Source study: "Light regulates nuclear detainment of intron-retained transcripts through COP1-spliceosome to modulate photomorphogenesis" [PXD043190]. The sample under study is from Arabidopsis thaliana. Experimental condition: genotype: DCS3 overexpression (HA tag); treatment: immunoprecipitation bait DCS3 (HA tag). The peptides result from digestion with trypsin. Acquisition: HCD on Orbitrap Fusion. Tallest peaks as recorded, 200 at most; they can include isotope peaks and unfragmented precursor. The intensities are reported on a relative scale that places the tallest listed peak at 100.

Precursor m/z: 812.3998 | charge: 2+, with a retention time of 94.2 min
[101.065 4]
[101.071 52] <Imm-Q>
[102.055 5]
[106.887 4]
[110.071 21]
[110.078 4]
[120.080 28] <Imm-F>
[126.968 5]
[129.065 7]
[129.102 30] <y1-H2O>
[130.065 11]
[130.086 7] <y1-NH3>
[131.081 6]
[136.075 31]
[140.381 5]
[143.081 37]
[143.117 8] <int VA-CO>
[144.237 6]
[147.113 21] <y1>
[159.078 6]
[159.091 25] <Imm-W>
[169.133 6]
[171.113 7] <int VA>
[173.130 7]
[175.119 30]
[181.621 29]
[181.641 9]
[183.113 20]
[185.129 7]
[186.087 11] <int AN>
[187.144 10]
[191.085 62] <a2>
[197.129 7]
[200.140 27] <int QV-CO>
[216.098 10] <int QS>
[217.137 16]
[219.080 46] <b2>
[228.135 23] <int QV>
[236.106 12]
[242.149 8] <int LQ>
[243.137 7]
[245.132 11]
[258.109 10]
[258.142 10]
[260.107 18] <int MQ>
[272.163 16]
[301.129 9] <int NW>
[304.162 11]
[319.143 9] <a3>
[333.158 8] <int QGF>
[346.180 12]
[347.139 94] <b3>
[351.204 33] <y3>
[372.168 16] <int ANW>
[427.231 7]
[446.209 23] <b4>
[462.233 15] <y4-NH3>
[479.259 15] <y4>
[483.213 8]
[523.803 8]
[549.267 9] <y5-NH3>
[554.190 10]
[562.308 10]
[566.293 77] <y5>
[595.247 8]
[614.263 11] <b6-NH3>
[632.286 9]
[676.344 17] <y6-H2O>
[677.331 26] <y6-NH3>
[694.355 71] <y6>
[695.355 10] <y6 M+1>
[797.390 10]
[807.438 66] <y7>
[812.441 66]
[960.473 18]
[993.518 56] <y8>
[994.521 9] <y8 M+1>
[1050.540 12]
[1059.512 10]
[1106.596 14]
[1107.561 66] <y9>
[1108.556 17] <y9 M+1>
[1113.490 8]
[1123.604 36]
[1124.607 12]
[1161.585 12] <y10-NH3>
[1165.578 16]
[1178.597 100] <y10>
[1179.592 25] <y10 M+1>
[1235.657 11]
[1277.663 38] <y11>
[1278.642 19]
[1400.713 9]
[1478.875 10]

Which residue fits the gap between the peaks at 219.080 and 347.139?
Taking the difference yields 128.059, in agreement with glutamine (Q), residue mass 128.059.

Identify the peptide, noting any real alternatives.
  SMQVANWLQSQGFK, 99%

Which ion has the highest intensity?
For m/z 1178.597, the assignment is y10: the last 10 residues (ANWLQSQGFK), charge 1+.